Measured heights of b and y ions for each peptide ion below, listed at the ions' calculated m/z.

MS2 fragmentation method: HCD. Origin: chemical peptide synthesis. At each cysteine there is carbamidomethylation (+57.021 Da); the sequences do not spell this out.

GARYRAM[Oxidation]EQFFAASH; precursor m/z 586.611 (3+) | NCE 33
801.878 (1999) b14^2+;
758.362 (1999) b13^2+;
722.843 (1800) b12^2+;
687.325 (1100) b11^2+;
679.320 (300) y6;
613.790 (900) b10^2+;
540.256 (400) b9^2+;
532.251 (500) y5;
476.227 (500) b8^2+;
385.183 (400) y4;
314.146 (600) y3;
302.669 (100) b5^2+;
285.167 (200) b3;
243.109 (2900) y2;
156.077 (9999) y1;
129.066 (100) b2

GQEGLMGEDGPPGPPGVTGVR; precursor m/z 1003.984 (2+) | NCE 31
1522.732 (3999) y16;
1391.691 (7001) y15;
1334.670 (1200) y14;
1205.627 (3798) y13;
1090.600 (9999) y12;
1033.579 (6498) y11;
936.526 (4099) y10;
839.473 (2199) y9;
782.452 (5200) y8;
685.399 (1500) y7;
545.804 (400) y12^2+;
517.293 (2600) y11^2+;
485.235 (1200) b5;
432.257 (2199) y4;
331.209 (1400) y3;
315.130 (600) b3;
186.087 (1800) b2;
175.119 (1600) y1

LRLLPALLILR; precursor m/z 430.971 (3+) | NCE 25
890.619 (1000) b8;
795.545 (300) y7;
777.535 (6401) b7;
698.492 (1100) y6;
664.450 (9999) b6;
627.455 (3100) y5;
514.371 (9599) y4;
496.361 (3100) b4;
445.813 (300) b8^2+;
401.287 (8598) y3;
398.276 (1000) y7^2+;
389.271 (1100) b7^2+;
383.277 (400) b3;
332.729 (1300) b6^2+;
314.231 (400) y5^2+;
297.210 (1899) b5^2+;
288.203 (3100) y2;
257.689 (1100) y4^2+;
248.684 (300) b4^2+;
201.147 (200) y3^2+;
175.119 (900) y1

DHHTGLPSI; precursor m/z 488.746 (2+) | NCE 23
845.390 (1100) b8;
758.358 (200) b7;
724.399 (200) y7;
661.305 (9999) b6;
548.221 (700) b5;
491.200 (300) b4;
431.233 (100) y8^2+;
429.271 (200) y4;
423.199 (3200) b8^2+;
390.152 (400) b3;
379.683 (2199) b7^2+;
331.156 (400) b6^2+;
316.187 (9101) y3;
253.093 (400) b2;
219.134 (500) y2;
132.102 (800) y1

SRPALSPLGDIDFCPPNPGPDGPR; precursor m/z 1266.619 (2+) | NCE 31
1538.706 (1053) y14;
1529.742 (263) b14;
1310.595 (2368) y12;
1222.643 (2895) b12;
1163.526 (263) y11;
1003.496 (1053) y10;
994.532 (2632) b10;
695.347 (789) y7;
612.346 (263) b6;
329.193 (9999) y3;
244.140 (526) b2;
175.119 (526) y1

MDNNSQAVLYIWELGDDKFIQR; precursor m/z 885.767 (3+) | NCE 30
1795.938 (800) y14;
1682.854 (1500) y13;
1519.790 (2700) y12;
1406.706 (8398) y11;
1262.627 (700) y21^2+;
1220.627 (4899) y10;
1205.114 (700) y20^2+;
1148.092 (1100) y19^2+;
1136.504 (200) b10;
1120.520 (200) b19^2+;
1091.584 (9999) y9;
1091.071 (3000) y18^2+;
1047.555 (3100) y17^2+;
983.525 (6401) y16^2+;
978.500 (9901) y8;
973.441 (200) b9;
948.007 (6098) y15^2+;
921.479 (1600) y7;
898.473 (6801) y14^2+;
860.357 (300) b8;
841.930 (5600) y13^2+;
806.452 (2900) y6;
761.288 (200) b7;
760.399 (4099) y12^2+;
703.857 (5097) y11^2+;
691.425 (3899) y5;
690.251 (300) b6;
610.817 (1100) y10^2+;
563.330 (1800) y4;
562.193 (1600) b5;
546.296 (2099) y9^2+;
489.754 (600) y8^2+;
475.161 (1500) b4;
416.262 (1500) y3;
403.730 (300) y6^2+;
361.118 (1999) b3;
346.216 (200) y5^2+;
303.178 (1500) y2;
247.075 (3701) b2;
175.119 (1500) y1

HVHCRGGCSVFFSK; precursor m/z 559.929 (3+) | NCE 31
1150.499 (300) b10;
770.861 (2700) y13^2+;
766.338 (500) b13^2+;
722.822 (1700) b12^2+;
721.327 (9999) y12^2+;
652.797 (1300) y11^2+;
649.287 (3999) b11^2+;
575.753 (2900) b10^2+;
528.282 (1100) y4;
526.219 (1700) b9^2+;
482.703 (200) b8^2+;
381.213 (1100) y3;
237.135 (4199) b2;
234.145 (2900) y2;
147.113 (2700) y1

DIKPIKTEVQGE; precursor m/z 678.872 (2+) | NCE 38
1128.626 (1200) y10;
1024.604 (1400) b9;
1000.531 (9999) y9;
925.535 (1600) b8;
903.478 (1899) y8;
790.394 (5698) y7;
567.350 (2700) b5;
564.817 (1000) y10^2+;
463.271 (1300) b8^2+;
454.266 (2900) b4;
333.140 (2700) y3;
229.118 (3000) b2;
205.082 (6298) y2;
148.060 (9398) y1

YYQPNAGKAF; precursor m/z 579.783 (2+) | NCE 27
995.495 (400) y9;
993.479 (200) b9;
832.431 (800) y8;
737.325 (100) b6;
704.373 (9999) y7;
607.320 (400) y6;
497.243 (100) b9^2+;
493.277 (500) y5;
455.193 (1800) b3;
422.240 (800) y4;
416.719 (400) y8^2+;
365.218 (300) y3;
352.690 (300) y7^2+;
327.134 (2400) b2;
304.164 (100) y6^2+;
237.123 (400) y2;
166.086 (700) y1

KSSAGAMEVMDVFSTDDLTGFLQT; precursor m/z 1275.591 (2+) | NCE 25
1353.618 (5698) b13;
1344.632 (2400) y12;
1206.549 (9999) b12;
1107.481 (4299) b11;
1095.490 (4599) b21^2+;
1021.956 (4199) b20^2+;
993.445 (3300) b19^2+;
992.454 (5297) b10;
886.379 (2400) b17^2+;
861.413 (5600) b9;
779.430 (2099) y7;
762.345 (4899) b8;
666.346 (4299) y6;
502.262 (1800) b6;
361.208 (4099) y3;
248.124 (8398) y2

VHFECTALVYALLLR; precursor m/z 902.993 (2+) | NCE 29
1568.850 (6899) y13;
1421.782 (3200) y12;
1404.698 (300) b12;
1292.740 (2500) y11;
1291.614 (400) b11;
1220.577 (400) b10;
1132.709 (1800) y10;
1057.514 (1200) b9;
1031.661 (1800) y9;
960.624 (1899) y8;
958.445 (1400) b8;
853.458 (6298) y14^2+;
847.540 (2099) y7;
845.361 (1000) b7;
774.324 (600) b6;
748.472 (2300) y6;
673.276 (1000) b5;
585.408 (800) y5;
514.371 (400) y4;
513.246 (1999) b4;
401.287 (600) y3;
384.203 (4199) b3;
288.203 (500) y2;
237.135 (9999) b2;
175.119 (700) y1